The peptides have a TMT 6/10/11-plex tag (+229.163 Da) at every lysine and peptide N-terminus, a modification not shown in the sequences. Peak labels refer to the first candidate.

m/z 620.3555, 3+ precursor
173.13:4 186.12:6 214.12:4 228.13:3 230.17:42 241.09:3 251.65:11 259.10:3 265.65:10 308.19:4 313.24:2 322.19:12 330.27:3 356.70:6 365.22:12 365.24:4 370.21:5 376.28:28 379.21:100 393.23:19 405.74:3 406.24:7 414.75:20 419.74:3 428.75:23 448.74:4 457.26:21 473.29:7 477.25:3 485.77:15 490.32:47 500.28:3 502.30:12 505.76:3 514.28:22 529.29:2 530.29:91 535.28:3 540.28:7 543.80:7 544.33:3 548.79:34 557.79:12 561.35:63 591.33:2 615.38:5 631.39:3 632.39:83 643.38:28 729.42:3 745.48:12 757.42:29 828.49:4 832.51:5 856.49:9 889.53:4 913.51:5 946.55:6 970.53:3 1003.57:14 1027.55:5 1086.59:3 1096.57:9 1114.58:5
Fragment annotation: 376.28 -> y1, 490.32 -> y2, 561.35 -> y3, 632.39 -> y4, 745.48 -> y5, 832.51 -> y6, 889.53 -> y7, 946.55 -> y8, 1003.57 -> y9, 406.24 -> y11^3+, 393.23 -> b1, 530.29 -> b2, 265.65 -> b2^2+, 643.38 -> b3, 322.19 -> b3^2+, 757.42 -> b4, 379.21 -> b4^2+, 856.49 -> b5, 428.75 -> b5^2+, 913.51 -> b6, 457.26 -> b6^2+, 970.53 -> b7, 485.77 -> b7^2+, 1027.55 -> b8, 514.28 -> b8^2+, 1114.58 -> b9, 557.79 -> b9^2+, 473.29 -> y2-17, 544.33 -> y3-17, 370.21 -> b4-18^2+, 419.74 -> b5-18^2+, 448.74 -> b6-17^2+, 477.25 -> b7-17^2+, 505.76 -> b8-17^2+, 1096.57 -> b9-18, 548.79 -> b9-18^2+, 365.24 -> a1, 615.38 -> a3, 729.42 -> a4, 828.49 -> a5, 1086.59 -> a9, 186.12 -> NV-28 internal, 214.12 -> NV internal, 228.13 -> IN internal, 259.10 -> GGGS internal, 230.17 -> cleaved tag
Likeliest peptide: YHINVGGGSIAANK (confidence 0.99)
Modified residues: only the fixed ones; Molecular formula: C77[13C]8H137N21[15N]2O23; Calculated monoisotopic mass: 1858.0467 Da; Intensity explained: 89%; Bonds covered: 13 of 13; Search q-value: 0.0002; Measured neutral mass: 1858.045 Da; Order taken from the database: none

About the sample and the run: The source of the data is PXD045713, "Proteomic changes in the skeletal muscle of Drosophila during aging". Taxon: Drosophila melanogaster. Proteolysis: trypsin. Acquired on Orbitrap Fusion with HCD.